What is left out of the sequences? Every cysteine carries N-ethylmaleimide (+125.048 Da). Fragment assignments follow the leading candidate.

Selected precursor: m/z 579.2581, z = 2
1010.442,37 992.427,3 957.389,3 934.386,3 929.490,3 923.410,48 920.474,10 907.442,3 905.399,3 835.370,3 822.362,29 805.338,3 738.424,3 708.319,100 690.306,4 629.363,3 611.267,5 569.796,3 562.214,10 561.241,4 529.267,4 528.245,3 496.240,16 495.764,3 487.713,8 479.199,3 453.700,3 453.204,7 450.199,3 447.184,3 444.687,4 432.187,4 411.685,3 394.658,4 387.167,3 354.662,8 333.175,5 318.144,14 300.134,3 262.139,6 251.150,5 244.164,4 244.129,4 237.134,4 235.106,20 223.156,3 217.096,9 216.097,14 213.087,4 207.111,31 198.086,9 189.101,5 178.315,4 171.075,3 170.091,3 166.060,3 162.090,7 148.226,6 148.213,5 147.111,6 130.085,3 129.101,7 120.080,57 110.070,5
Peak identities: 147.111 [y1+]; 262.139 [y2+]; 333.175 [y3+]; 496.240 [y4+]; 611.267 [y5+]; 708.319 [y6+]; 354.662 [y6++]; 822.362 [y7+]; 411.685 [y7++]; 923.410 [y8+]; 1010.442 [y9+]; 235.106 [b2+]; 450.199 [b4+]; 129.101 [y1-H2O+]; 130.085 [y1-NH3+]; 244.129 [y2-H2O+]; 690.306 [y6-H2O+]; 805.338 [y7-NH3+]; 905.399 [y8-H2O+]; 453.204 [y8-H2O++]; 453.700 [y8-NH3++]; 992.427 [y9-H2O+]; 217.096 [b2-H2O+]; 318.144 [b3-H2O+]; 432.187 [b4-H2O+]; 207.111 [a2+]; 198.086 [int. TN-H2O]; 213.087 [int. PD]; 216.097 [int. TN]; 447.184 [int. PDYA]; 562.214 [int. PDYAD]; 120.080 [F immonium]
Best candidate: FSTNPDYADK 0.99
Modifications: none
Formula: C51H72N12O19
Calculated mass: 1156.5037 Da
Precursor error: -1.7 ppm
Cleavages seen: 9 of 9
Protein's organism: Rhodotorula toruloides
Precursor neutral mass: 1156.502 Da
Order taken from the database: none

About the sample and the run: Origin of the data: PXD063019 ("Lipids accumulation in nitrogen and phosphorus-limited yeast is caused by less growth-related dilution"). Species listed for the study: Yarrowia lipolytica and Rhodotorula toruloides. The sample: strain: IFO0880; material: cells; method: label-free data-dependent acquisition, Orbitrap Fusion Lumos. The proteins had been digested by trypsin. The technique used to fragment the peptides was HCD.